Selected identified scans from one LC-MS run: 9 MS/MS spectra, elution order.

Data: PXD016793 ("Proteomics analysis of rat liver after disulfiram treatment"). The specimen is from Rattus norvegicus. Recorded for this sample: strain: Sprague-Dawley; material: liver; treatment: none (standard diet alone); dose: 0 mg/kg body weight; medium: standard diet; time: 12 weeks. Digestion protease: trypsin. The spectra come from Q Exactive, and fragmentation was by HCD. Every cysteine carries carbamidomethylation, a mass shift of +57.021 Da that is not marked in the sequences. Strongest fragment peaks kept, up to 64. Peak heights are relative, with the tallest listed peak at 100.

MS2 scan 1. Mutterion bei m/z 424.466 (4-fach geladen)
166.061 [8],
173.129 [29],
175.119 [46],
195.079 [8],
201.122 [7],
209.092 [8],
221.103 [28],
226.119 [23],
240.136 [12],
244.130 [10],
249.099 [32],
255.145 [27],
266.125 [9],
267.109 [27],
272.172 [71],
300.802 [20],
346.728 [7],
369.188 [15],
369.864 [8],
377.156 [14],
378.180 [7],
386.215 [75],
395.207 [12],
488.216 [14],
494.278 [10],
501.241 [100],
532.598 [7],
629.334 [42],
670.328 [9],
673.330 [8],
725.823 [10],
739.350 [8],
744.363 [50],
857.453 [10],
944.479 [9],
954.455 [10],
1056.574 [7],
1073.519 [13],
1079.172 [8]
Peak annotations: 173.129 [internal SL-CO], 175.119 [y1], 201.122 [internal SL], 244.130 [internal DK], 249.099 [internal EH-H2O], 255.145 [y2-NH3], 266.125 [internal HQ], 267.109 [internal EH], 272.172 [y2], 369.188 [y3-NH3], 386.215 [y3], 494.278 [b4], 501.241 [y4], 532.598 [y13^3], 629.334 [y5], 725.823 [y12-NH3^2], 744.363 [y6], 857.453 [y7], 944.479 [y8], 1073.519 [y9]
Peptide: VKEHQESLDKDNPR 99%
Formula: C70H115N23O26

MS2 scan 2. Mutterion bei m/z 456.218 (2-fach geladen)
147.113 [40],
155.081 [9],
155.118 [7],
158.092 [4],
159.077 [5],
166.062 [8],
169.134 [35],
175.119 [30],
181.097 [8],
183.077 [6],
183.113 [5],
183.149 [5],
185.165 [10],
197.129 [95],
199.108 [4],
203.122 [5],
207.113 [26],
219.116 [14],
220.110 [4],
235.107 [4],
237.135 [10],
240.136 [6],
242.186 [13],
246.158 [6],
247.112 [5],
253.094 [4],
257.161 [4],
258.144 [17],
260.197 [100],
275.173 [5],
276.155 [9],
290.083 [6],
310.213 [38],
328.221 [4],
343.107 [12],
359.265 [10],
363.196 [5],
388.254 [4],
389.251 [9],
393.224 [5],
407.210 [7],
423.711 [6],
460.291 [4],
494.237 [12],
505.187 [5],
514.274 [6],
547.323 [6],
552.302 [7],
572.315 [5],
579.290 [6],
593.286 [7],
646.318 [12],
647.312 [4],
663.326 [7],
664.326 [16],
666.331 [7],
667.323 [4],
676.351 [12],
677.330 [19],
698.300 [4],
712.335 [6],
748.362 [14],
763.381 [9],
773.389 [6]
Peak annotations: 147.113 [y1], 207.113 [a2], 235.107 [b2], 257.161 [y2-H2O], 258.144 [y2-NH3], 275.173 [y2], 388.254 [y3], 677.330 [y5], 748.362 [y6]
Peptide: YACELQK 95%
Formula: C39H62N10O13S

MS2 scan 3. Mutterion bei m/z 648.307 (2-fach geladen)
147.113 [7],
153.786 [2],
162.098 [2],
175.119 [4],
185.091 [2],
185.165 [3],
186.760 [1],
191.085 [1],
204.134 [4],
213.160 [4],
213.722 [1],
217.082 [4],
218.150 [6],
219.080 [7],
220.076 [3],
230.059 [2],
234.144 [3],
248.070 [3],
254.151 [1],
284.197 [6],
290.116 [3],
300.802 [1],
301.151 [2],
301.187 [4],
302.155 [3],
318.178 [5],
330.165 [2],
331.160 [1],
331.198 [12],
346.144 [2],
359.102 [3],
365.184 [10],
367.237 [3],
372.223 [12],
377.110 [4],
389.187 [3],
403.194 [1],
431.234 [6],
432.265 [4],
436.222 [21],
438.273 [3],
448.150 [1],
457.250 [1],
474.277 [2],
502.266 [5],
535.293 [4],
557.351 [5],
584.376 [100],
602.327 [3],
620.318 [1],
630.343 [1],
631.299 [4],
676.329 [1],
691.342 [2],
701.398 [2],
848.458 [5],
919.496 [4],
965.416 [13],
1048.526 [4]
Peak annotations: 147.113 [y1], 220.076 [a2], 230.059 [b2-H2O], 234.144 [y2], 248.070 [b2], 331.198 [y3], 359.102 [b3-H2O], 377.110 [b3], 448.150 [b4], 602.327 [y5], 701.398 [y6], 848.458 [y7], 919.496 [y8], 965.416 [b8], 1048.526 [y9]
Peptide: CSEAFVRDPSK 99%
Formula: C54H86N16O19S

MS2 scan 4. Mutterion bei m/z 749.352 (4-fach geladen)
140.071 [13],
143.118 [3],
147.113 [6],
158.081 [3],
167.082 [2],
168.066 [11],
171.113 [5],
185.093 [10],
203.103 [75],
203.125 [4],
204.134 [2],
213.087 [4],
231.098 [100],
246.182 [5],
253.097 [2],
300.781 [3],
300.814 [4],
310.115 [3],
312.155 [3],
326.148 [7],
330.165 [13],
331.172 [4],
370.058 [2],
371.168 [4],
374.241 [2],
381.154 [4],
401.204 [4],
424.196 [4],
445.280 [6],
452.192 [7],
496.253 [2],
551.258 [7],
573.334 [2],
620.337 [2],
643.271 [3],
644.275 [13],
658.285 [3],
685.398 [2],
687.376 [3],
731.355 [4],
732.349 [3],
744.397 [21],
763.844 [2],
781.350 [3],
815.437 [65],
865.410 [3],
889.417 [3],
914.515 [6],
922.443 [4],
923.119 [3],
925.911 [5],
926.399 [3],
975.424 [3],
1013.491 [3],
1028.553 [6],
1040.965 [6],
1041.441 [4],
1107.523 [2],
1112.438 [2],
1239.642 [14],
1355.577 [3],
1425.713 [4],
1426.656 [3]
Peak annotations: 143.118 [internal VA-CO], 147.113 [y1], 171.113 [internal VA], 203.103 [a2], 213.087 [b2-H2O], 231.098 [b2], 246.182 [y2], 310.115 [internal GDH], 312.155 [b3-H2O], 326.148 [internal PNN], 330.165 [b3], 371.168 [internal AGNQ], 374.241 [y3], 381.154 [internal AGDH], 401.204 [b4], 445.280 [y4], 496.253 [internal PNNVA], 573.334 [y5], 620.337 [y12^2], 687.376 [y6], 744.397 [y7], 781.350 [b8], 815.437 [y8], 865.410 [y25^3], 914.515 [y9], 975.424 [b19-NH3^2], 1028.553 [y10], 1040.965 [b20^2], 1107.523 [y21^2], 1239.642 [y12], 1425.713 [y14]
Peptide: TEVAAGDHPTDAEM[Oxidation]KGEPNNVAGNQAQVK 99%
Formula: C122H196N38O48S

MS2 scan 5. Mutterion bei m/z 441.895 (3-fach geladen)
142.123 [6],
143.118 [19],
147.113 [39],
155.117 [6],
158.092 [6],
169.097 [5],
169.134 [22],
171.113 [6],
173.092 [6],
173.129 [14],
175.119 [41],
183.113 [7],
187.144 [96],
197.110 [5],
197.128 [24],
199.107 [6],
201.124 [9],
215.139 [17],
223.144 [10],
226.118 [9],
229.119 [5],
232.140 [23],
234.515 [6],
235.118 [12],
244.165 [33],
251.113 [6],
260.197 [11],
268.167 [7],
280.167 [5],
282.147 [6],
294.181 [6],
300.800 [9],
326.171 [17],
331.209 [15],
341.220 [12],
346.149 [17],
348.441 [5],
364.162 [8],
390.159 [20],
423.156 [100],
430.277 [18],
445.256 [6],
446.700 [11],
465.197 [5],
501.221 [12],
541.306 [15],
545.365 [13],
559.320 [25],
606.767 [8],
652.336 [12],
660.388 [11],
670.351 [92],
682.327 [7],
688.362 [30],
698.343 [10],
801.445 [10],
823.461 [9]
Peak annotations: 147.113 [y1], 235.118 [b2], 251.113 [b4^2], 260.197 [y2], 346.149 [b3-H2O], 364.162 [b3], 390.159 [b6^2], 446.700 [b7^2], 501.221 [b4], 545.365 [y5], 660.388 [y6], 823.461 [y7]
Peptide: HPEHYDLATLK 99%
Formula: C60H90N16O18

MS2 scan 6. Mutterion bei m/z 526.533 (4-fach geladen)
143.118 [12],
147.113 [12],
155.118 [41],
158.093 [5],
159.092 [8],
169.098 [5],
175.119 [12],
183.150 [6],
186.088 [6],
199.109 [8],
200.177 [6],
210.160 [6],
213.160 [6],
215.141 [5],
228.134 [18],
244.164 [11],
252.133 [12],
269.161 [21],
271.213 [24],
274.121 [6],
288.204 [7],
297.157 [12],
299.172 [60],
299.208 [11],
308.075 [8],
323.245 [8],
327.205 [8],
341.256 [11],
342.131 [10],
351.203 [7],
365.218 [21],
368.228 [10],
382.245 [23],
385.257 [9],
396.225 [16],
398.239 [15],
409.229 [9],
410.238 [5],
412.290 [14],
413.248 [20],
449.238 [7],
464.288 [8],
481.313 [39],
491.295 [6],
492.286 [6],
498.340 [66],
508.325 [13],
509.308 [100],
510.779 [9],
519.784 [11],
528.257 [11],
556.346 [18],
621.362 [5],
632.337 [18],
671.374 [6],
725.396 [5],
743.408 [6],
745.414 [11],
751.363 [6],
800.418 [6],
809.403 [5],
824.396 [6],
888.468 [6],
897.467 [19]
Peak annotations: 147.113 [y1], 449.238 [y8^2], 510.779 [b9-H2O^2], 519.784 [b9^2], 556.346 [y5], 632.337 [y12^2], 671.374 [y6], 725.396 [b6-H2O], 743.408 [b6], 800.418 [y7], 897.467 [y8]
Peptide: KREEVTPPTPAPEDPAQLK 90%
Formula: C92H151N25O31

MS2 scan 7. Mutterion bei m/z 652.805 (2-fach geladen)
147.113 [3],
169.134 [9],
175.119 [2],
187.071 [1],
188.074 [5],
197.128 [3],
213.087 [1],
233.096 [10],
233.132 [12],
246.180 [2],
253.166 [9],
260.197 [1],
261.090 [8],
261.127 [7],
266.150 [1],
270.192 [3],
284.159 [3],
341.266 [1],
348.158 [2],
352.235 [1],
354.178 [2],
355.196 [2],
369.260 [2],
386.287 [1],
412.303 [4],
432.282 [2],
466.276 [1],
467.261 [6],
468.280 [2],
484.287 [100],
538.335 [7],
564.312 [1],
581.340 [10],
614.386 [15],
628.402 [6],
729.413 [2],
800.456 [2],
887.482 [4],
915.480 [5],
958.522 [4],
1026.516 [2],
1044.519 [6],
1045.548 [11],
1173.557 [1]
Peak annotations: 147.113 [y1], 233.096 [a2], 260.197 [y2], 261.090 [b2], 614.386 [y6], 729.413 [y7], 915.480 [y9], 1026.516 [y10-H2O], 1044.519 [y10], 1173.557 [y11]
Peptide: MEEGEDPGSLIK 99%
Formula: C54H89N13O22S
Likely co-fragmented peptide: M[Oxidation]LSASGDPVSVVK/2 at m/z 653.34, with 246.180 [y2], 261.127 [b2], 348.158 [b3], 432.282 [y4], 628.402 [y6], 887.482 [y9], 958.522 [y10], 1045.548 [y11]

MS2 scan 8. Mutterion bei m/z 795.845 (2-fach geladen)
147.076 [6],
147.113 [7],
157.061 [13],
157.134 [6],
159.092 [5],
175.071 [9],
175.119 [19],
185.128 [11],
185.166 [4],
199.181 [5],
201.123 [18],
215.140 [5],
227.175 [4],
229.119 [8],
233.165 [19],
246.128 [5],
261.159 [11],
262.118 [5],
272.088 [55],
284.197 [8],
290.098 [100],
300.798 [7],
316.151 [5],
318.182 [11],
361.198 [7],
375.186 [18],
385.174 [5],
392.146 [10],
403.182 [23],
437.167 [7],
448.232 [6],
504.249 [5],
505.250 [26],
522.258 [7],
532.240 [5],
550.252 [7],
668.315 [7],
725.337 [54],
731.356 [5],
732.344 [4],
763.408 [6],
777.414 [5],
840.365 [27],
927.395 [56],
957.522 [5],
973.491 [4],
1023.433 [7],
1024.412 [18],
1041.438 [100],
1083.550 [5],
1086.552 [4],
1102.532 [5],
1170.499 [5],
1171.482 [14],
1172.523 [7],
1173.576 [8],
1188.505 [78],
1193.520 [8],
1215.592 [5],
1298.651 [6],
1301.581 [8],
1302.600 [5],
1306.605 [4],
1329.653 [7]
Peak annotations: 147.076 [a2], 157.061 [b2-H2O], 159.092 [Imm-W], 175.071 [b2], 175.119 [y1], 201.123 [internal DL-CO], 229.119 [internal DL], 233.165 [internal LF-CO], 261.159 [internal LF], 262.118 [internal FN], 272.088 [b3-H2O], 290.098 [b3], 316.151 [internal SDL], 361.198 [y2], 375.186 [a4], 385.174 [b4-H2O], 403.182 [b4], 448.232 [y3], 505.250 [y4], 522.258 [a5], 532.240 [b5-H2O], 550.252 [b5], 668.315 [y5], 725.337 [y6], 840.365 [y7], 927.395 [y8], 1023.433 [y9-H2O], 1024.412 [y9-NH3], 1041.438 [y9], 1170.499 [y10-H2O], 1171.482 [y10-NH3], 1188.505 [y10], 1301.581 [y11]
Peptide: SSDLFNSDGYGSWR 99%
Formula: C69H95N19O25

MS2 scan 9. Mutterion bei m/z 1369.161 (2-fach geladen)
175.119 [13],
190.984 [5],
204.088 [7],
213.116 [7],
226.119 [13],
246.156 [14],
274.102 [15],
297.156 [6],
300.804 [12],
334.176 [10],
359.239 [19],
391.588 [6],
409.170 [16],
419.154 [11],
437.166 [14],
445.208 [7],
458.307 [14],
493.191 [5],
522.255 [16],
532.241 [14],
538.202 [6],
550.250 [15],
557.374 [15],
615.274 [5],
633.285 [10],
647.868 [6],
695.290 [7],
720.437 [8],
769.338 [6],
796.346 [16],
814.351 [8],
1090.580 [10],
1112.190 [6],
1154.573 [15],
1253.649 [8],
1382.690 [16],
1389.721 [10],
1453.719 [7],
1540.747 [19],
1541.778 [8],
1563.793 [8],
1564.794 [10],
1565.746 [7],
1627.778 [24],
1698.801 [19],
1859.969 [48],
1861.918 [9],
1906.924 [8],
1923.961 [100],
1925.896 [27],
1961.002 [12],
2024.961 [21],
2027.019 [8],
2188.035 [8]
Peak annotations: 175.119 [y1], 226.119 [internal PQ], 246.156 [y2], 274.102 [b3], 297.156 [internal PQA], 334.176 [internal GYL], 359.239 [y3], 409.170 [a4], 419.154 [b4-H2O], 437.166 [b4], 458.307 [y4], 522.255 [a5], 532.241 [b5-H2O], 550.250 [b5], 557.374 [y5], 695.290 [b6-H2O], 720.437 [y6], 796.346 [b7-H2O], 814.351 [b7], 1090.580 [y10-CH4SO], 1154.573 [y10], 1253.649 [y11], 1382.690 [y12], 1389.721 [y13-CH4SO], 1453.719 [y13], 1540.747 [y14], 1563.793 [y15-CH4SO], 1564.794 [y15-CH4SO M+1], 1627.778 [y15], 1698.801 [y16], 1906.924 [y18-NH3], 1923.961 [y18], 2024.961 [y19], 2188.035 [y20]
Peptide: SEGYLYTPQASSAEVEM[Oxidation]SAYVVLAR 99%
Formula: C120H185N29O42S